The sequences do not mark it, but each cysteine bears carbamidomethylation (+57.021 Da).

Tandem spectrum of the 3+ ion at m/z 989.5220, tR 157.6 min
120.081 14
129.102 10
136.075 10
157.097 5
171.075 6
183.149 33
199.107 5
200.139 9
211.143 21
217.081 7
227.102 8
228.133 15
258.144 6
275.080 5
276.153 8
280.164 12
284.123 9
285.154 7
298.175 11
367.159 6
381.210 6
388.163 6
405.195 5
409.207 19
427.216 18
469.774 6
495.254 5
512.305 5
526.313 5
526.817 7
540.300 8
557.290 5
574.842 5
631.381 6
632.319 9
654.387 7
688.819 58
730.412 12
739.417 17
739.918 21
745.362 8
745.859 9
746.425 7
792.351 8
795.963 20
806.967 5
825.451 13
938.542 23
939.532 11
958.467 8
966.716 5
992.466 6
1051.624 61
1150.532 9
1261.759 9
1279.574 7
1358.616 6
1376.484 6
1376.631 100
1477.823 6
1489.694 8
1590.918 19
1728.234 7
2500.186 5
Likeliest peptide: KAQVQVGNILPLSELPEGTTVCNLEEK - 99%
Modifications: only the fixed ones
Molecular formula: C128H216N34O44S
Calculated monoisotopic mass: 2965.5430 Da
Backbone bonds with an ion: 16 of 26
Order not shown by the fragments: K1-A2, Q3-V6, G7-N8, S13-E14, G18-T19, T20-V21, N23-L24, E26-K27
Peak identities: y12 = 1376.63, b10 = 1051.62, y12^2 = 688.82, int(LP-CO) = 183.15, b9 = 938.54, b14^2 iso1 = 739.92, int(LP) = 211.14, b15^2 = 795.96, b15 = 1590.92, int(PLSE) = 427.22, b14^2 = 739.42, int(QV) = 228.13, b8 = 825.45, b14-H2O^2 = 730.41, int(PLS-H2O) = 280.16, int(PLS) = 298.18, y1-H2O = 129.10, y13^2 iso1 = 745.86, int(PEG) = 284.12, y5 = 632.32, b12 = 1261.76, y10 = 1150.53, b2 = 200.14, int(PLSEL) = 540.30, int(PE) = 227.10, y6 = 792.35, y17^2 = 958.47, y13 = 1489.69, y2 = 276.15, y13^2 = 745.36, int(SE) = 217.08, int(QVG) = 285.15, y11 = 1279.57, b10^2 iso1 = 526.82, b6 = 654.39, y6-NH3^2 = 388.16, y12-H2O = 1358.62, y2-H2O = 258.14, b9^2 = 469.77, b12^2 = 631.38, b14 = 1477.82, y8 = 992.47, b10^2 = 526.31, y3 = 405.20, int(PE-CO) = 199.11, b11^2 = 574.84, int(CN) = 275.08, int(VG) = 157.10

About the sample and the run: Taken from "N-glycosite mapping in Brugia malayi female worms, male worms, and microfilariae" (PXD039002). Species of origin: Brugia malayi. The protease used was trypsin. Acquisition was done on Q Exactive.